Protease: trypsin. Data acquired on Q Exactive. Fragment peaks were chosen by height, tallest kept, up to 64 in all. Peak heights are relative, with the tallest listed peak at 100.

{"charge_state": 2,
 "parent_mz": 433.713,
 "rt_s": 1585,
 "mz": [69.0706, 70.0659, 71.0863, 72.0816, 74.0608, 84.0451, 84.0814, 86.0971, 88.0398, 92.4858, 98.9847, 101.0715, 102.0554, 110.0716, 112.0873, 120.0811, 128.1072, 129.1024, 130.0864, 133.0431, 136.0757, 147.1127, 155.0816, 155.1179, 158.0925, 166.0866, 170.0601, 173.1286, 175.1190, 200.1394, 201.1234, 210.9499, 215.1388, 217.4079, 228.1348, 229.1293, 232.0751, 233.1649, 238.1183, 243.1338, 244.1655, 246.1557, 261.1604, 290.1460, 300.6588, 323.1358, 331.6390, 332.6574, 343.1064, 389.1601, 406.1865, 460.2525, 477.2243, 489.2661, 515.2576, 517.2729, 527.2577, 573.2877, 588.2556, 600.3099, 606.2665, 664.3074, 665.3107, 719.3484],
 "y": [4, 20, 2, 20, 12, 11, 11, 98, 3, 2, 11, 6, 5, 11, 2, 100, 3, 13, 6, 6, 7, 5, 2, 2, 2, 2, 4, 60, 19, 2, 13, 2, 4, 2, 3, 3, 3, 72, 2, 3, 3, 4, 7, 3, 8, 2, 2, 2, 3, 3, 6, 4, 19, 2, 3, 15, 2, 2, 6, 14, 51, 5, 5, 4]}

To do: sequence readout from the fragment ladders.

Since the precursor at m/z 433.713 has charge 2+, its neutral mass is 865.411 Da.

y series | from C-terminus | start H2O + H+ (19.018):
y1 175.1190: +156.1012 = R
y2 246.1557: +71.0367 = A
y3 406.1865: +160.0308 = C(+57.02)
y4 477.2243: +71.0378 = A
y5 606.2665: +129.0422 = E
y6 719.3484: +113.0819 = L/I
End of the y ladder to MH+: 147.07 = F

The spectrum is assigned to FIEAC[Carbamidomethyl]AR, calculated mass 865.412 Da. These steps cannot tell L from I.

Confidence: 99%
Ion assignments: y(1) +R (175.1190), y(2) +A (246.1557), y(3) +C[Carbamidomethyl] (406.1865), y(4) +A (477.2243), y(5) +E (606.2665), y(6) +I (719.3484), b(2) +FI (261.1604), y(1)-NH3 (158.0925), y(2)-NH3 (229.1293), y(3)-NH3 (389.1601), y(5)-H2O (588.2556), a(2) (233.1649), int IE-CO (215.1388), int AC[Carbamidomethyl] (232.0751), int IE (243.1338), immonium E-H2O (84.0451), immonium L/I (86.0971), immonium E (102.0554), immonium R-NH3 (112.0873), immonium F (120.0811), immonium C(cam) (133.0431)